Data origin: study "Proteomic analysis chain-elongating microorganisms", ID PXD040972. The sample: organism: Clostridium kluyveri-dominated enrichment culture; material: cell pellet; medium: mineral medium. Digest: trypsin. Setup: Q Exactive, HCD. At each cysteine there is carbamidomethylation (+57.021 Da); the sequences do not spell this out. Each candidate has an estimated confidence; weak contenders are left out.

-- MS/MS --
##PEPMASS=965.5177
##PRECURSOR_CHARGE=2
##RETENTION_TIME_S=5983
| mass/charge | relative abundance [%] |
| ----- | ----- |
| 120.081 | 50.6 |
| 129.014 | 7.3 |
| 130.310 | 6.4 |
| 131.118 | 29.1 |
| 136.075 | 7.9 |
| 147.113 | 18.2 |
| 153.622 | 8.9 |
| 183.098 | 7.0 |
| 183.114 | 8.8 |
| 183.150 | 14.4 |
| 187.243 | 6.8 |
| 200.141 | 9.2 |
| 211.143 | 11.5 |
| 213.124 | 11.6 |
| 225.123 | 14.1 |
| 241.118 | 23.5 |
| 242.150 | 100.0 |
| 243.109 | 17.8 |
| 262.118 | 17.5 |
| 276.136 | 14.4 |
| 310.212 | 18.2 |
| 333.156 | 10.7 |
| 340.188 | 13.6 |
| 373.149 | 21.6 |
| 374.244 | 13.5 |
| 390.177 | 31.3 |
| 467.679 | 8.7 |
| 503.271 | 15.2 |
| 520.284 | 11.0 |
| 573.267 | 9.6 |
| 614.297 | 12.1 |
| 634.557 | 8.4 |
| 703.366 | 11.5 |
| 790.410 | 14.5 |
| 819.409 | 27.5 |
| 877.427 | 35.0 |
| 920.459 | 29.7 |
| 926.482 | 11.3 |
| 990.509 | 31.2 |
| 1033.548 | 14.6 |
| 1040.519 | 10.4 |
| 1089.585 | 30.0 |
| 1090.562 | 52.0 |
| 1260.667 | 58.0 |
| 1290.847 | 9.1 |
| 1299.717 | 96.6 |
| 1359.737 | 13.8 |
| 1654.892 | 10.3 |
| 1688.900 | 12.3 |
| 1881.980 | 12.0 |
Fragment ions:
y1 +K 147.113
y3 +NI 374.244
y6 +AEE 703.366
y8 +SS 877.427
y9 +L 990.509
y10 +V 1089.585
y12 +PI 1299.717
y15 +FNQ 1688.900
b2 +IQ 242.150
b4 +FN 503.271
b2-NH3 225.123
b5-NH3 614.297
int PI-CO 183.150
int PI 211.143
int NQ 243.109
int FN 262.118
int QF 276.136
int PIV 310.212
int QFN 390.177
imm. F 120.081
Best match: IQFNQPIVLSSAEENIK
Certainty: very strong
Monoisotopic mass: 1929.0207 Da
Precursor mass error: +0.1 ppm
Matched intensity: 54%